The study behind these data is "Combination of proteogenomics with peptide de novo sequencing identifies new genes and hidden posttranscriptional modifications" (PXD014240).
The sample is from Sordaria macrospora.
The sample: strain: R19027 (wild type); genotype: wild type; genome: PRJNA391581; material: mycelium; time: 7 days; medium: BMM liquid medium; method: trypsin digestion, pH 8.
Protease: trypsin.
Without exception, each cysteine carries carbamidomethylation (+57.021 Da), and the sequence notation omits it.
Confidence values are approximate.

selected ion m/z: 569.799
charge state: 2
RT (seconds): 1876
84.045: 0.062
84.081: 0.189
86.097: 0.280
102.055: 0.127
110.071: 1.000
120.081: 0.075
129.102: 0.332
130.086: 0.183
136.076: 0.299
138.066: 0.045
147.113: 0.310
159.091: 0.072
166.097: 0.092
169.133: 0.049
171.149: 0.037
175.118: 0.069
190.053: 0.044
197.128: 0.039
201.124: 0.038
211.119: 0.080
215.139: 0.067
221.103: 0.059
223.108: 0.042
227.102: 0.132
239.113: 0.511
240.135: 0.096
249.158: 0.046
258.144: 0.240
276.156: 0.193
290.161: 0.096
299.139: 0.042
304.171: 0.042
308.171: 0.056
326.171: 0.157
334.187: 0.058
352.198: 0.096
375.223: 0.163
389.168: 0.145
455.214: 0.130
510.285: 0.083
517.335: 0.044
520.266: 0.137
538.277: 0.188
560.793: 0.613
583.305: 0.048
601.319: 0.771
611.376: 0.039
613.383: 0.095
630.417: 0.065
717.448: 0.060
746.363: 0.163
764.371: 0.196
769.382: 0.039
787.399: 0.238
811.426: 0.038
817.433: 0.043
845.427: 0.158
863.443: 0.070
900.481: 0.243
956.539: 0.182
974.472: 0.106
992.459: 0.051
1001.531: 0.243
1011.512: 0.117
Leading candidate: HTLWPEVEK
Conf.: confident, 99%
Other possibilities: none
Formula: C53H79N13O15
Intensity explained: 79%
Cleavages seen: 7 of 8
From protein: Elongator complex protein 2 (SMACR_04413, A0A8S8ZPV1)
Residues whose order the peaks leave open: P5-E6
Fragment ions:
  84.045 immonium E-H2O
  84.081 immonium K-NH3
  86.097 immonium L/I
  102.055 immonium E
  110.071 immonium H
  129.102 y1-H2O
  130.086 y1-NH3
  147.113 y1
  159.091 immonium W
  197.128 internal TL-H2O
  211.119 a2
  215.139 internal TL
  221.103 b2-H2O
  227.102 internal PE
  239.113 b2
  258.144 y2-H2O
  276.156 y2
  326.171 internal PEV
  334.187 b3-H2O
  352.198 b3
  375.223 y3
  455.214 internal PEVE
  510.285 a4
  520.266 b4-H2O
  538.277 b4
  560.793 p-H2O^2
  583.305 y5-H2O
  601.319 y5
  746.363 b6-H2O
  764.371 b6
  769.382 y6-H2O
  787.399 y6
  845.427 b7-H2O
  863.443 b7
  900.481 y7
  974.472 b8-H2O
  1001.531 y8